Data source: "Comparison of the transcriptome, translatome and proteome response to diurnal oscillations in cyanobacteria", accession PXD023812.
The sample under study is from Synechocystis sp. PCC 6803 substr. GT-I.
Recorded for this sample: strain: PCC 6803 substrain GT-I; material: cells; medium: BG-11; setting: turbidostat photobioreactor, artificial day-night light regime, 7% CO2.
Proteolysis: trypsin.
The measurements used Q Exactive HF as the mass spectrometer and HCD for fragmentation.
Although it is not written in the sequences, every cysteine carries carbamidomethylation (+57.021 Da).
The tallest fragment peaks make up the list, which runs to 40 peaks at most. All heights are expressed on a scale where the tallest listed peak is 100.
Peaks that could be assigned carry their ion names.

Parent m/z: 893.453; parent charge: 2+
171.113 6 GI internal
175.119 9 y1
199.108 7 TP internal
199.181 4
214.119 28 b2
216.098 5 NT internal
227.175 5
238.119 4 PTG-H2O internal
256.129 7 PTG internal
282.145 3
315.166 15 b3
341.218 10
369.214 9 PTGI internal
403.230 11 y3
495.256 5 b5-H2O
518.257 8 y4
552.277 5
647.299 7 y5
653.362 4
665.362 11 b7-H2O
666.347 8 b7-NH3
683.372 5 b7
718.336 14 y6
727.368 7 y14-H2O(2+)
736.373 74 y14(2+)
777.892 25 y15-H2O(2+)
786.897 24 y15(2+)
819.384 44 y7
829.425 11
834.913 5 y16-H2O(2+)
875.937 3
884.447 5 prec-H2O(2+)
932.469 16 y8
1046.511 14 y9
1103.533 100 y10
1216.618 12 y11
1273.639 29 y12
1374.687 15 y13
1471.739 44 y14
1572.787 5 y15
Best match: VNTPTGIGNITAEDVER
Assignment confidence: 99%
Other possibilities: none
Formula: C74H124N22O29
Calculated mass: 1784.8905 Da
Share of listed intensity explained: 93%
Bonds covered: 14 of 16
Protein match: Phenylalanine--tRNA ligase beta subunit (pheT, P74296)
Observed mass: 1784.891 Da